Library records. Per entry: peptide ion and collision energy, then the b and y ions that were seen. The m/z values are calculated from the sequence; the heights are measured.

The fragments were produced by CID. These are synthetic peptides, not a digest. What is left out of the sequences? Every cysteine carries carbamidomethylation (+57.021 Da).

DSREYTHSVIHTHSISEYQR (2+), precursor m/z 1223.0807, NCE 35
m/z 466.241 (I 2) <y3>
m/z 882.432 (I 2) <y7>
m/z 1019.490 (I 2) <y8>
m/z 1075.480 (I 1) <b9>
m/z 1120.538 (I 2) <y9>
m/z 1122.051 (I 3) <y18(2+)>
m/z 1136.025 (I 6) <b19(2+)>
m/z 1165.567 (I 100) <y19(2+)>
m/z 1188.564 (I 3) <b10>

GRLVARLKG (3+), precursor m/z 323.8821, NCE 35
m/z 204.134 (I 2) <y2>
m/z 214.130 (I 30) <b2>
m/z 249.163 (I 1) <b5(2+)>
m/z 272.682 (I 3) <y5(2+)>
m/z 317.218 (I 2) <y3>
m/z 327.214 (I 100) <b3>
m/z 378.758 (I 14) <y7(2+)>
m/z 383.756 (I 57) <b7(2+)>
m/z 426.282 (I 21) <b4>
m/z 447.803 (I 56) <b8(2+)>
m/z 456.809 (I 16) <y8(2+)>
m/z 473.319 (I 2) <y4>
m/z 497.319 (I 7) <b5>
m/z 544.357 (I 15) <y5>
m/z 643.425 (I 2) <y6>

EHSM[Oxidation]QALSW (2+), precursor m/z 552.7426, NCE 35
m/z 205.097 (I 47) <y1>
m/z 251.092 (I 3) <b4(2+)>
m/z 267.109 (I 2) <b2>
m/z 292.129 (I 85) <y2>
m/z 354.141 (I 7) <b3>
m/z 405.213 (I 11) <y3>
m/z 407.182 (I 2) <b7(2+)>
m/z 450.698 (I 26) <b8(2+)>
m/z 476.250 (I 5) <y4>
m/z 488.221 (I 2) <y8(2+)>
m/z 501.176 (I 4) <b4>
m/z 604.309 (I 3) <y5>
m/z 629.235 (I 6) <b5>
m/z 700.272 (I 15) <b6>
m/z 751.344 (I 5) <y6>
m/z 813.356 (I 100) <b7>
m/z 838.376 (I 2) <y7>
m/z 900.388 (I 61) <b8>

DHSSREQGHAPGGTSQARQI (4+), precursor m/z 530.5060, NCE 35
m/z 253.093 (I 8) <b2>
m/z 299.798 (I 8) <b8(3+)>
m/z 308.182 (I 5) <y5(2+)>
m/z 351.698 (I 8) <y6(2+)>
m/z 402.222 (I 3) <y7(2+)>
m/z 416.262 (I 21) <y3>
m/z 420.683 (I 5) <b7(2+)>
m/z 439.529 (I 8) <b13(3+)>
m/z 459.244 (I 5) <y9(2+)>
m/z 469.908 (I 5) <y14(3+)>
m/z 473.212 (I 36) <b14(3+)>
m/z 487.299 (I 100) <y4>
m/z 502.222 (I 62) <b15(3+)>
m/z 507.770 (I 26) <y10(2+)>
m/z 512.922 (I 13) <y15(3+)>
m/z 517.724 (I 79) <b9(2+)>
m/z 543.289 (I 3) <y11(2+)>
m/z 544.909 (I 38) <b16(3+)>
m/z 553.242 (I 21) <b10(2+)>
m/z 568.588 (I 21) <b17(3+)>
m/z 615.357 (I 51) <y5>
m/z 620.621 (I 15) <b18(3+)>
m/z 622.977 (I 21) <y18(3+)>
m/z 630.279 (I 8) <b12(2+)>
m/z 658.790 (I 15) <b13(2+)>
m/z 663.307 (I 51) <b19(3+)>
m/z 702.389 (I 18) <y6>
m/z 709.314 (I 31) <b14(2+)>
m/z 752.830 (I 10) <b15(2+)>
m/z 816.859 (I 5) <b16(2+)>

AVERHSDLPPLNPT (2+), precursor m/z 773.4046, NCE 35
m/z 331.161 (I 4) <y3>
m/z 454.733 (I 1) <b8(2+)>
m/z 456.257 (I 2) <b4>
m/z 503.259 (I 5) <b9(2+)>
m/z 541.298 (I 4) <y5>
m/z 551.786 (I 3) <b10(2+)>
m/z 593.315 (I 3) <b5>
m/z 608.328 (I 8) <b11(2+)>
m/z 623.831 (I 2) <y11(2+)>
m/z 638.351 (I 73) <y6>
m/z 665.349 (I 100) <b12(2+)>
m/z 680.347 (I 2) <b6>
m/z 688.352 (I 2) <y12(2+)>
m/z 713.875 (I 9) <b13(2+)>
m/z 737.886 (I 1) <y13(2+)>
m/z 751.435 (I 8) <y7>
m/z 795.374 (I 15) <b7>
m/z 908.458 (I 92) <b8>
m/z 1005.511 (I 8) <b9>
m/z 1090.553 (I 1) <y10>
m/z 1215.648 (I 14) <b11>
m/z 1329.691 (I 22) <b12>

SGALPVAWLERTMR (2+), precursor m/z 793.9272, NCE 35
m/z 306.159 (I 8) <y2>
m/z 329.182 (I 10) <b4>
m/z 407.207 (I 34) <y3>
m/z 426.235 (I 13) <b5>
m/z 496.261 (I 6) <y7(2+)>
m/z 525.303 (I 8) <b6>
m/z 531.779 (I 16) <y8(2+)>
m/z 563.308 (I 66) <y4>
m/z 581.313 (I 5) <y9(2+)>
m/z 590.827 (I 5) <b11(2+)>
m/z 596.340 (I 10) <b7>
m/z 629.840 (I 100) <y10(2+)>
m/z 641.351 (I 5) <b12(2+)>
m/z 686.382 (I 35) <y11(2+)>
m/z 692.351 (I 10) <y5>
m/z 706.871 (I 6) <b13(2+)>
m/z 721.900 (I 27) <y12(2+)>
m/z 750.411 (I 23) <y13(2+)>
m/z 782.420 (I 15) <b8>
m/z 805.435 (I 10) <y6>
m/z 895.504 (I 10) <b9>
m/z 991.514 (I 21) <y7>
m/z 1024.546 (I 21) <b10>
m/z 1062.551 (I 21) <y8>
m/z 1161.620 (I 6) <y9>
m/z 1180.647 (I 18) <b11>
m/z 1258.672 (I 42) <y10>
m/z 1281.695 (I 11) <b12>
m/z 1412.735 (I 61) <b13>

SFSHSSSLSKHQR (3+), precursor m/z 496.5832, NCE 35
m/z 175.119 (I 2) <y1>
m/z 220.622 (I 13) <y3(2+)>
m/z 235.108 (I 7) <b2>
m/z 284.669 (I 2) <y4(2+)>
m/z 303.178 (I 6) <y2>
m/z 322.140 (I 3) <b3>
m/z 328.185 (I 5) <y5(2+)>
m/z 384.727 (I 3) <y6(2+)>
m/z 428.243 (I 3) <y7(2+)>
m/z 440.236 (I 29) <y3>
m/z 459.199 (I 5) <b4>
m/z 460.709 (I 4) <b9(2+)>
m/z 471.759 (I 8) <y8(2+)>
m/z 515.275 (I 22) <y9(2+)>
m/z 524.757 (I 3) <b10(2+)>
m/z 546.231 (I 2) <b5>
m/z 568.331 (I 3) <y4>
m/z 583.805 (I 45) <y10(2+)>
m/z 593.286 (I 2) <b11(2+)>
m/z 627.321 (I 100) <y11(2+)>
m/z 655.363 (I 6) <y5>
m/z 657.315 (I 3) <b12(2+)>
m/z 700.855 (I 2) <y12(2+)>
m/z 720.295 (I 2) <b7>
m/z 833.379 (I 4) <b8>
m/z 855.480 (I 2) <y7>
m/z 920.411 (I 5) <b9>
m/z 942.512 (I 2) <y8>
m/z 1029.544 (I 2) <y9>
m/z 1048.506 (I 4) <b10>

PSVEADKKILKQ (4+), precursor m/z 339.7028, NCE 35
m/z 147.076 (I 8) <y1>
m/z 185.092 (I 5) <b2>
m/z 194.631 (I 2) <y3(2+)>
m/z 251.173 (I 14) <y4(2+)>
m/z 253.181 (I 34) <y6(3+)>
m/z 275.171 (I 6) <y2>
m/z 284.160 (I 10) <b3>
m/z 285.824 (I 1) <b8(3+)>
m/z 291.524 (I 3) <y7(3+)>
m/z 315.221 (I 100) <y5(2+)>
m/z 323.519 (I 28) <b9(3+)>
m/z 361.213 (I 4) <b10(3+)>
m/z 379.268 (I 24) <y6(2+)>
m/z 388.255 (I 17) <y3>
m/z 391.240 (I 12) <y10(3+)>
m/z 403.912 (I 67) <b11(3+)>
m/z 413.203 (I 28) <b4>
m/z 420.250 (I 50) <y11(3+)>
m/z 428.232 (I 23) <b8(2+)>
m/z 436.782 (I 13) <y7(2+)>
m/z 472.300 (I 20) <y8(2+)>
m/z 484.240 (I 5) <b5>
m/z 501.340 (I 4) <y4>
m/z 536.822 (I 34) <y9(2+)>
m/z 541.316 (I 3) <b10(2+)>
m/z 599.267 (I 12) <b6>
m/z 629.434 (I 1) <y5>
m/z 629.872 (I 1) <y11(2+)>